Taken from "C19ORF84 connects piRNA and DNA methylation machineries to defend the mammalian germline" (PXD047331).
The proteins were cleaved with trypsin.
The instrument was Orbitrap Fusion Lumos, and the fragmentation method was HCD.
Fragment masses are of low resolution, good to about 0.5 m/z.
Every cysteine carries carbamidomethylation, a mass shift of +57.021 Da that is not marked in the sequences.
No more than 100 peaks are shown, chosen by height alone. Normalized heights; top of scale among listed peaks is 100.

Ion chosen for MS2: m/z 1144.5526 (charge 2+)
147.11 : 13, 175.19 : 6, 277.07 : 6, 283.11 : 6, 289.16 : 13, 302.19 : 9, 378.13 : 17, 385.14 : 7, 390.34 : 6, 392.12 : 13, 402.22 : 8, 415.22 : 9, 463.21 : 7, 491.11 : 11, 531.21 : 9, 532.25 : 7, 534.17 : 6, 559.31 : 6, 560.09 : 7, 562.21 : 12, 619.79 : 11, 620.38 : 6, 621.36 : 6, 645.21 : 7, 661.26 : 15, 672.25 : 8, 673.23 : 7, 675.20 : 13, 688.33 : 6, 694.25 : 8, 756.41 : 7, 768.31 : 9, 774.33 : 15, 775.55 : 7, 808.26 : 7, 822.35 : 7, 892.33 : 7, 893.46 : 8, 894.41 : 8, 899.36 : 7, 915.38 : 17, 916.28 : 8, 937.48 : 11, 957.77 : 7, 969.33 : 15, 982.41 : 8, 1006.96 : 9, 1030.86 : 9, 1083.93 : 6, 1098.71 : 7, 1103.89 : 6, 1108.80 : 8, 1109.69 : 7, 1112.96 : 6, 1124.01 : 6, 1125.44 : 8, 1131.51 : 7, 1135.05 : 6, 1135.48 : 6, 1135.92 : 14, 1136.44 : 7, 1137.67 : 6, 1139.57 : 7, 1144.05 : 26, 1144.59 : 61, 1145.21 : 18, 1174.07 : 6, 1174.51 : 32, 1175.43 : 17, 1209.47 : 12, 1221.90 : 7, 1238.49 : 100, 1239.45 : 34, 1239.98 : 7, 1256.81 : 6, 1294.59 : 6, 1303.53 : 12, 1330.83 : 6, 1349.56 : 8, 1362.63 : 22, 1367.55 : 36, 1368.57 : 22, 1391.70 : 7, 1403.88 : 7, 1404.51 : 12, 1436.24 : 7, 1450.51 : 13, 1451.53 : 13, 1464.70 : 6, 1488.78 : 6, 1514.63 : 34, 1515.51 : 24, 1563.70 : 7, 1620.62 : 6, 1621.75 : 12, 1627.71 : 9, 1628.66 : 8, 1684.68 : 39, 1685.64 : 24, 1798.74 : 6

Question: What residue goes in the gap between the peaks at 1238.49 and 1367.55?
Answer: The separation is 129.06, consistent with glutamate (E) at residue mass 129.04.

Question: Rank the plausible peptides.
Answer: VDYLLGLFEPGDM[Oxidation]QYELNR (confidence 99%)

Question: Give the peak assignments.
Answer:
175.19 → y1
289.16 → y2
378.13 → b3
385.14 → y3-NH3
402.22 → y3
463.21 → a4
491.11 → b4
531.21 → y4
562.21 → y9-H2O++
619.79 → y10++
661.26 → b6
675.20 → y11-H2O++
694.25 → y5
756.41 → b7-H2O
774.33 → b7
822.35 → y6
893.46 → a8
899.36 → y15++
969.33 → y7
1135.48 → parent-H2O++
1238.49 → y10
1239.45 → y10 isotope
1349.56 → y11-H2O
1367.55 → y11
1368.57 → y11 isotope
1514.63 → y12
1515.51 → y12 isotope
1627.71 → y13
1628.66 → y13 isotope
1684.68 → y14
1685.64 → y14 isotope

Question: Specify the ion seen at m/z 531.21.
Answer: At m/z 531.21 the ion is y4, which denotes the last 4 residues (ELNR), charge 1+.

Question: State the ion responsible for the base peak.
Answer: The signal at m/z 1238.49 is annotated y10: the last 10 residues (PGDMQYELNR), charge 1+.

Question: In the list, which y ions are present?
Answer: y1, y2, y3, y4, y5, y6, y7, y10, y11, y12, y13, y14 and y15.

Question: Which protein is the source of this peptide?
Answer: Alkaline phosphatase, tissue-nonspecific isozyme (Alpl, P09242), residues 283 to 301; it is shared, with other genes numbering 1.